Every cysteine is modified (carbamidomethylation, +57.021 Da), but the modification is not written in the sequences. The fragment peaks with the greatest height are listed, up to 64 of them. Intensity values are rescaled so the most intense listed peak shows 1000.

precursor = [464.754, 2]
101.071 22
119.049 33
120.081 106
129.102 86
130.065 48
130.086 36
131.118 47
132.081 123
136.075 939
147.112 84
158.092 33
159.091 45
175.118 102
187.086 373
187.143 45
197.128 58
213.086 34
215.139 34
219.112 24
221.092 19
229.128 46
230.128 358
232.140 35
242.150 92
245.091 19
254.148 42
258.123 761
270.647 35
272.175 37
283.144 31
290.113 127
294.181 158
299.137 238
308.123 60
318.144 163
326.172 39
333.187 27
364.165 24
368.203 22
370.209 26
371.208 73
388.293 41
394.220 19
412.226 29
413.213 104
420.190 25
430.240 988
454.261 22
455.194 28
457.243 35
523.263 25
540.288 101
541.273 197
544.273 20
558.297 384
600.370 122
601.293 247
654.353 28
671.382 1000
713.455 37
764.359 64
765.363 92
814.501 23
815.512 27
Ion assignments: 175.118 is y(1) +R, 232.140 is y(2) +G, 333.187 is y(3) +T, 430.240 is y(4) +P, 558.297 is y(5) +Q, 671.382 is y(6) +L, 258.123 is b(2) +AW, 371.208 is b(3) +L, 158.092 is y(1)-NH3, 412.226 is y(4)-H2O, 413.213 is y(4)-NH3, 540.288 is y(5)-H2O, 541.273 is y(5)-NH3, 270.647 is y(5)-H2O++, 654.353 is y(6)-NH3, 230.128 is a(2), 242.150 is LQ internal, 101.071 is imm(Q), 159.091 is imm(W)
Candidate sequences: {"AWLQPTGR": "99%"}
Mods: none
Chemical formula: C42H65N13O11
Monoisotopic mass: 927.4926 Da
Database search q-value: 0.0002
Precursor neutral mass: 927.493 Da
Residues whose order the peaks leave open: A1-W2

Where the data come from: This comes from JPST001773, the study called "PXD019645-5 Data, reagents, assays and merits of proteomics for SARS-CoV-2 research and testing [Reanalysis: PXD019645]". The proteins underwent trypsin digestion. Spectra from Orbitrap Fusion Lumos.